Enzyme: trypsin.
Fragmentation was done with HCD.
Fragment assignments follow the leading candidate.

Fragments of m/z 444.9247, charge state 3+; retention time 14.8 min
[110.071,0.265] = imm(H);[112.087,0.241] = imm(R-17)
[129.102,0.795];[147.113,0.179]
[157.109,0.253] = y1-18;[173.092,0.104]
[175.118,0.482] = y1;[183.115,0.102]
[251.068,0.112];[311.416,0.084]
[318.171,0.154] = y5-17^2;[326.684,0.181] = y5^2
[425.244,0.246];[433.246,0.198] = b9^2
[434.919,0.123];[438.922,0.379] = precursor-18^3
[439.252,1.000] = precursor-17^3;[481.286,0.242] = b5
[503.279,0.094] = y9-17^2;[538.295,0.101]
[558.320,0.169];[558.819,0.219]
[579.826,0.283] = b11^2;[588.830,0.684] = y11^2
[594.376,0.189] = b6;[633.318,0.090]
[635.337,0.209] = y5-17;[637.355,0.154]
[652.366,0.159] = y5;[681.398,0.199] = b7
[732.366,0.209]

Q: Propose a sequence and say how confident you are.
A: RPGIGLSPSHRR - 99%

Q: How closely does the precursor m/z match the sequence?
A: The error is -0.9 ppm relative to the theoretical m/z of 444.9251.

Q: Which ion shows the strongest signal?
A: The peak at m/z 439.252 is the ion precursor-17^3, which here means the whole peptide after loss of ammonia.